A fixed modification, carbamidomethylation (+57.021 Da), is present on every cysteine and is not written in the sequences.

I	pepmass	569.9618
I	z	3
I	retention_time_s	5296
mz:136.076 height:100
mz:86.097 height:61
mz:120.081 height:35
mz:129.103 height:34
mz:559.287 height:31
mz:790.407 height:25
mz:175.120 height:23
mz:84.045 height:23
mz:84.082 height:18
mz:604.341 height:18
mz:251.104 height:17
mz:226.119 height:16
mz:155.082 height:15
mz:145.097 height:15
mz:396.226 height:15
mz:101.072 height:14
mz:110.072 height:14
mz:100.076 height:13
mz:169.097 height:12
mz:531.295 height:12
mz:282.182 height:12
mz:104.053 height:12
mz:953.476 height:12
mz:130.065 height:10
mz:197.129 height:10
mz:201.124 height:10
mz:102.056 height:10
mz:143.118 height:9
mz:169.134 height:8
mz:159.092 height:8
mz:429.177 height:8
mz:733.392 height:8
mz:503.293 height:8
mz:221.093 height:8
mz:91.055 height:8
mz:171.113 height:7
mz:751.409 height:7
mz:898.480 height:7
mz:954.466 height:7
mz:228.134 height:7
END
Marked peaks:
| m/z | ion |
|---|---|
| 175.12 | y1 |
| 503.29 | y4 |
| 604.34 | y5 |
| 733.39 | y6 |
| 790.41 | y7 |
| 953.48 | y8 |
| 169.10 | b2 |
| 282.18 | b3 |
| 396.23 | b4 |
| 559.29 | b5 |
| 531.30 | a5 |
| 169.13 | internal-PV-CO |
| 197.13 | internal-PV |
| 221.09 | internal-YG |
| 228.13 | internal-LN |
| 84.05 | Imm-E-H2O |
| 86.10 | Imm-L/I |
| 101.07 | Imm-Q |
| 102.06 | Imm-E |
| 136.08 | Imm-Y |
Top candidate: PALNYPVYGETTQVR (0.99)
Mods: none
Chemical formula: C77H118N20O24
Calculated monoisotopic mass: 1706.8628 Da
Mass error: +0.5 ppm
Explained intensity: 61%
Cleavages seen: 10 of 14
Protein: Proteoglycan 4 (PRG4, Q92954)
Protein's organism: Homo sapiens
Order not shown by the fragments: P1-A2, P6-V7, T12-V14

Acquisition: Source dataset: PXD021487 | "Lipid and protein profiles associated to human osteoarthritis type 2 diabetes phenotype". organism=Homo sapiens. Human articular cartilage from osteoarthritis patients with or without type 2 diabetes was profiled to find protein (and lipid) differences linked to the metabolic osteoarthritis/diabetes phenotype. The proteomic part uses label-free shotgun LC-MS/MS of cartilage digests. Conditions of this sample: material: cartilage; clinical group: osteoarthritis. Proteins were digested with trypsin. MS/MS on Q Exactive, fragmentation by HCD.